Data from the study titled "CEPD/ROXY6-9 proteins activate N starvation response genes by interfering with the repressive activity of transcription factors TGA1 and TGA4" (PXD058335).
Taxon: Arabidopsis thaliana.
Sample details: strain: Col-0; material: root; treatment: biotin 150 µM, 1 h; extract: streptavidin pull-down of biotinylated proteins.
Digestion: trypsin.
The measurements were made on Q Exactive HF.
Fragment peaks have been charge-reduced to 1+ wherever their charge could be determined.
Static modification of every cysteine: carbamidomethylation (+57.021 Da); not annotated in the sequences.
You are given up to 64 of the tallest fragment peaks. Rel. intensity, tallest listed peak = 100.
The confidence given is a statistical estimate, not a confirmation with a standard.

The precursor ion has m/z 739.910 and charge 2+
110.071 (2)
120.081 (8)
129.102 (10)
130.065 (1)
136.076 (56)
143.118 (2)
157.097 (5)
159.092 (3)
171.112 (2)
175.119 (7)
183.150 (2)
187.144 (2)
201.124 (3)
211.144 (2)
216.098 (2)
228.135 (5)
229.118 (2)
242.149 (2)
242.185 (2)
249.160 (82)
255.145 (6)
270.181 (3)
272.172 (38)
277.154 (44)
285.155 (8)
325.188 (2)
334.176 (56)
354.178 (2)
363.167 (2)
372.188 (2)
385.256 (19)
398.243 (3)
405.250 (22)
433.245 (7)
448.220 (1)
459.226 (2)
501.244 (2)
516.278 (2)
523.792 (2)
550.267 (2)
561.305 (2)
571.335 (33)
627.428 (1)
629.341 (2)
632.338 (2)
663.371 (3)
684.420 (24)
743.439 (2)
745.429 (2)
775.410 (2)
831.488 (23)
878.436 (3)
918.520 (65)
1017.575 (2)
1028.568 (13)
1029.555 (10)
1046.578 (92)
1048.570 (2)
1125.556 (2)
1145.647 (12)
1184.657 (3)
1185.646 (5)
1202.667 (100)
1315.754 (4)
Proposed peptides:
#1 YLGVQSFIWLPR 99%
Molecular formula: C73H107N17O16
Calculated mass: 1477.8082 Da
Cleavages seen: 11 of 11
Precursor neutral mass: 1477.805 Da
Stretches of unproven order: none
Explained peaks:
m/z 120.081: Imm-F
m/z 129.102: int(GV-CO)
m/z 136.076: Imm-Y
m/z 143.118: int(LG-CO)
m/z 157.097: int(GV)
m/z 159.092: Imm-W
m/z 171.112: int(LG)
m/z 175.119: y1
m/z 183.150: int(LP-CO)
m/z 211.144: int(LP)
m/z 216.098: int(QS)
m/z 228.135: int(VQ)
m/z 249.160: a2
m/z 255.145: y2-NH3
m/z 270.181: int(LGV)
m/z 272.172: y2
m/z 277.154: b2
m/z 285.155: int(GVQ)
m/z 334.176: b3
m/z 363.167: int(QSF)
m/z 372.188: int(GVQS)
m/z 385.256: y3
m/z 398.243: int(LGVQ)
m/z 405.250: a4
m/z 433.245: b4
m/z 523.792: y8^2
m/z 561.305: b5
m/z 571.335: y4
m/z 684.420: y5
m/z 831.488: y6
m/z 918.520: y7
m/z 1028.568: y8-H2O
m/z 1029.555: y8-NH3
m/z 1046.578: y8
m/z 1145.647: y9
m/z 1184.657: y10-H2O
m/z 1185.646: y10-NH3
m/z 1202.667: y10
m/z 1315.754: y11